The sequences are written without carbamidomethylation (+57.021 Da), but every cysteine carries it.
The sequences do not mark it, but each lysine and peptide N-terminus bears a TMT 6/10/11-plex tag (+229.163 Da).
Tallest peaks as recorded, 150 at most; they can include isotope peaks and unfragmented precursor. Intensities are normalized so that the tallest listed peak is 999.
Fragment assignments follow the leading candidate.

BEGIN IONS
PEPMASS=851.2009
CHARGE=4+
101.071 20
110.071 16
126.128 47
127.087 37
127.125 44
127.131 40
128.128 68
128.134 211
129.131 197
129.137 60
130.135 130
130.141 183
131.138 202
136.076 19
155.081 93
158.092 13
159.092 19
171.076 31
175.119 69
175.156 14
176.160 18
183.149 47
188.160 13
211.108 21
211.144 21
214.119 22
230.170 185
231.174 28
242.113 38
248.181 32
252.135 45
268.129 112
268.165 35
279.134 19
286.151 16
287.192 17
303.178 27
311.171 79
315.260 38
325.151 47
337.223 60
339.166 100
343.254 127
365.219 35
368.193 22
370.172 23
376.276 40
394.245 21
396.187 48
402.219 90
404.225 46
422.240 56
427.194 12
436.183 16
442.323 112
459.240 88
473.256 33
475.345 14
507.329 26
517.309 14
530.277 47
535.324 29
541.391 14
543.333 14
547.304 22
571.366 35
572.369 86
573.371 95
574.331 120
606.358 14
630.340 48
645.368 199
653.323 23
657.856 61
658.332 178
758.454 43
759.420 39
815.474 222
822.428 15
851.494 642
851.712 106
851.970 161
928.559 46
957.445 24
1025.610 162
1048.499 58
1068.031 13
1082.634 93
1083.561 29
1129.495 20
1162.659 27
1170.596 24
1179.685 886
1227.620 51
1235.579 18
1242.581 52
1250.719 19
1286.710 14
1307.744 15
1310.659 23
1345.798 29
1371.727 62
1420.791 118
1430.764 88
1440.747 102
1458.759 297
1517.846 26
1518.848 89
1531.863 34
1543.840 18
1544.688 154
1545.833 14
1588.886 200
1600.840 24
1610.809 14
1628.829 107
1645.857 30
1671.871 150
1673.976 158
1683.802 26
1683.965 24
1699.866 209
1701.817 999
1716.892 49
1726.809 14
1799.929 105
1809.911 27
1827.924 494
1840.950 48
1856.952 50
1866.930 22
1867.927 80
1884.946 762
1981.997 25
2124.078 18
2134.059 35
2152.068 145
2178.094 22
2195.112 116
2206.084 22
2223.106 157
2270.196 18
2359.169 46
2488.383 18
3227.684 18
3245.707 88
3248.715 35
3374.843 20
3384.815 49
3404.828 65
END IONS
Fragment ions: 175.119 (y1) | 303.178 (y3) | 404.225 (y4) | 517.309 (y5) | 574.331 (y6) | 645.368 (y7) | 758.454 (y8) | 815.474 (y9) | 928.559 (y10) | 1025.610 (y11) | 1082.634 (y12) | 1179.685 (y13) | 1250.719 (y14) | 1307.744 (y15) | 1420.791 (y16) | 1517.846 (y17) | 759.420 (y17^2) | 287.192 (b1) | 402.219 (b2) | 473.256 (b3) | 530.277 (b4) | 658.332 (b5) | 957.445 (b8) | 657.856 (b9^2) | 1371.727 (b10) | 1458.759 (b11) | 1628.829 (b13) | 1699.866 (b14) | 1827.924 (b15) | 1884.946 (b16) | 1981.997 (b17) | 2152.068 (b19) | 2223.106 (b20) | 3227.684 (b32) | 158.092 (y1-17) | 286.151 (y3-17) | 1162.659 (y13-17) | 1440.747 (b11-18) | 1610.809 (b13-18) | 1809.911 (b15-18) | 1866.930 (b16-18) | 1867.927 (b16-17) | 2134.059 (b19-18) | 1068.031 (b19-17^2) | 2206.084 (b20-17) | 2359.169 (b22-18) | 630.340 (a5) | 1430.764 (a11) | 1600.840 (a13) | 1671.871 (a14) | 1799.929 (a15) | 1856.952 (a16) | 2124.078 (a19) | 2195.112 (a20) | 127.087 (internal GP-28) | 155.081 (internal GP) | 171.076 (internal P(ox)G) | 183.149 (internal PL-28) | 211.108 (internal PP(ox)) | 211.144 (internal PL) | 214.119 (internal QP(ox)-28) | 242.113 (internal QP(ox)) | 252.135 (internal PGP) | 268.129 (internal GPP(ox)) | 268.165 (internal GPL) | 325.151 (internal GPP(ox)G) | 339.166 (internal PP(ox)GA) | 365.219 (internal PGPL) | 370.172 (internal AGQP(ox)) | 396.187 (internal QGPP(ox)) | 422.240 (internal PGPLG) | 427.194 (internal P(ox)GAQG) | 535.324 (internal PGPLGI) | 101.071 (imm Q) | 230.170 (tag ion) | 126.128 (reporter ion) | 127.125 (reporter ion) | 127.131 (reporter ion) | 128.128 (reporter ion) | 128.134 (reporter ion) | 129.131 (reporter ion) | 129.137 (reporter ion) | 130.135 (reporter ion) | 130.141 (reporter ion) | 131.138 (reporter ion) | 231.174 (tag ion M+1)
Best match: GDAGQP(ox)GEKGSP(ox)GAQGPP(ox)GAPGPLGIAGITGAR
Match confidence: fair
Precursor neutral mass: 3400.774 Da

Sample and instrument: Sample source (organism): Homo sapiens. Experimental condition: material: esophageal biopsy; multiplexed: Barrett's esophagus, paired adjacent normal and non-Barrett's control biopsies. Protease used: trypsin. Note that the instrument was Q Exactive HF-X. The software merged each recognised isotope cluster into one peak at charge 1.